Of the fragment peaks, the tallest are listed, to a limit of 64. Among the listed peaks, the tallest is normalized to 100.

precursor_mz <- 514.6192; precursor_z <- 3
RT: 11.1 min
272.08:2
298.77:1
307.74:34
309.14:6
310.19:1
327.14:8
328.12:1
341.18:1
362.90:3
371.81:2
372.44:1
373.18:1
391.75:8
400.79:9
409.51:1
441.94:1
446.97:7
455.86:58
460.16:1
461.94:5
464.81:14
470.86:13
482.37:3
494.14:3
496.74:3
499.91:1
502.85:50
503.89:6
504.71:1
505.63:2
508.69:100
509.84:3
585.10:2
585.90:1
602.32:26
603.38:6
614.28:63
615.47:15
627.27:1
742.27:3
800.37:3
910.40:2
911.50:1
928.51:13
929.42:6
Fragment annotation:
* 614.28 = y6
* 307.74 = y6^2
* 742.27 = y7
* 371.81 = y7^2
* 470.86 = y9^2
* 602.32 = b4
* 800.37 = b6
* 400.79 = b6^2
* 928.51 = b7
* 464.81 = b7^2
* 391.75 = b6-H2O^2
* 455.86 = b7-H2O^2
* 508.69 = p-H2O^3
* 603.38 = b4 isotope
* 615.47 = y6 isotope
* 929.42 = b7 isotope
Ranking: {"[TMT6plex]-TLGTPTQPGSTPR": 0.99}
Modified residues: a TMT 6/10/11-plex tag on the N-terminus | Elemental formula: C63[13C]4H113N18[15N]O22 | Calculated mass: 1540.8412 Da | Precursor mass error: -3.5 ppm | Intensity explained: 75% | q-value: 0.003 | Order not fixed by the main ion series: T1-T4, P5-T6, P8-R13

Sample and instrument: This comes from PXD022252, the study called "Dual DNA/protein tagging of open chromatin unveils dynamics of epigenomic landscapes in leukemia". Source species: Homo sapiens. The study introduces iDAPT, a combined transposase/peroxidase method that tags DNA and proteins at accessible chromatin, and uses iDAPT-MS to identify proteins bound to open chromatin. It was applied to human leukemia cell lines, including granulocytic differentiation of acute promyelocytic leukemia cells. Conditions are multiplexed by TMT labelling within each run. The digest was prepared with trypsin. The mass spectrometer used was LTQ Orbitrap, with CID as the fragmentation method. Expect fragment mass errors of up to 0.5 m/z.